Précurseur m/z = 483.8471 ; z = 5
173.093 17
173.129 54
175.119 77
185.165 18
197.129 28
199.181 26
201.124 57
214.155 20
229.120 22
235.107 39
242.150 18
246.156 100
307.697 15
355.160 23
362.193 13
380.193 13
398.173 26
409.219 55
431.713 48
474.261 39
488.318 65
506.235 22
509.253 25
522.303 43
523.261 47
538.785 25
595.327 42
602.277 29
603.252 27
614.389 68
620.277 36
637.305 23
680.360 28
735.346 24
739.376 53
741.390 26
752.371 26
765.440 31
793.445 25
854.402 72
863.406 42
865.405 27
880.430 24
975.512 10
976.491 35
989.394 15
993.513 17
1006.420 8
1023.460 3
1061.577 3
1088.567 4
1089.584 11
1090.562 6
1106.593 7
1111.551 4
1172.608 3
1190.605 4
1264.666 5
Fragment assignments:
y1	175.119
y2	246.156
y3	409.219
y4	523.261
y5	637.305
b2	242.150
b6	752.371
b7	880.430
b8	993.513
b9	1106.593
b11	1264.666
y4-NH3	506.235
y5-NH3	620.277
y9-NH3	1006.420
b4-NH3	509.253
b6-NH3	735.346
b7-NH3	863.406
b7-H2O^2	431.713
b8-NH3	976.491
b10-H2O^2	595.327
a2	214.155
int. YA	235.107
int. PEQ	355.160
Peptide call: QLFHPEQLITGKEDAANNYAR [confident]
Formula: C106H163N31O34; Bonds covered: 11 of 20; Precursor neutral mass: 2414.199 Da; Order not fixed by the main ion series: Q1-L2, F3-E6, T10-G11, K12-A16

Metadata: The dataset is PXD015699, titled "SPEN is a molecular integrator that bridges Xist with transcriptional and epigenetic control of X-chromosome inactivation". Taxonomy: Mus musculus. Enzyme: trypsin. The instrument was Q Exactive HF-X, and the fragmentation method was HCD.